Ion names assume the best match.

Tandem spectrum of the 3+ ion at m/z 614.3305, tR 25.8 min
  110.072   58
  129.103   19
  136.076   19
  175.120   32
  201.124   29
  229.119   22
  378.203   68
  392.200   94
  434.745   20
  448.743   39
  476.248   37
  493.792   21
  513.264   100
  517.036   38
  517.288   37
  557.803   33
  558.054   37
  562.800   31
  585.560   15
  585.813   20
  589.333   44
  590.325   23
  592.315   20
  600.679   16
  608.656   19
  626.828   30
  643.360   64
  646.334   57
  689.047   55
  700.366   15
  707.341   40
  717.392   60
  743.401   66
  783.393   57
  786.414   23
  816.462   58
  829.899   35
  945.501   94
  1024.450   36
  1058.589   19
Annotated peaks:
110.072	imm(H)
175.120	y1
201.124	internal EV-CO
229.119	internal EV
392.200	b6++
448.743	b7++
476.248	y4
513.264	b8++
562.800	b9++
589.333	y5
608.656	precursor-NH3+++
626.828	b10++
646.334	b5
700.366	y6-NH3
717.392	y6
783.393	b6
816.462	y7
945.501	y8
1058.589	y9
Call: IRDFNHLEVQIVSDR (prob. 99%)
PTMs: none
Molecular formula: C80H129N25O25
Calculated monoisotopic mass: 1839.9591 Da
Intensity explained: 56%
Bond coverage: 8 of 14
Species: Nitratidesulfovibrio vulgaris
Stretches of unproven order: I1-N5, V12-D14

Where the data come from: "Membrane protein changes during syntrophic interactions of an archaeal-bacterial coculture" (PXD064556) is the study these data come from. Species listed for the study: Nitratidesulfovibrio vulgaris str. Hildenborough and Methanococcus maripaludis S2. Conditions of this sample: material: whole cells; medium: CCMA medium, anaerobic, 37 °C; time: stationary phase. Cleavage enzyme: trypsin. MS/MS on Orbitrap Exploris 480, fragmentation by HCD.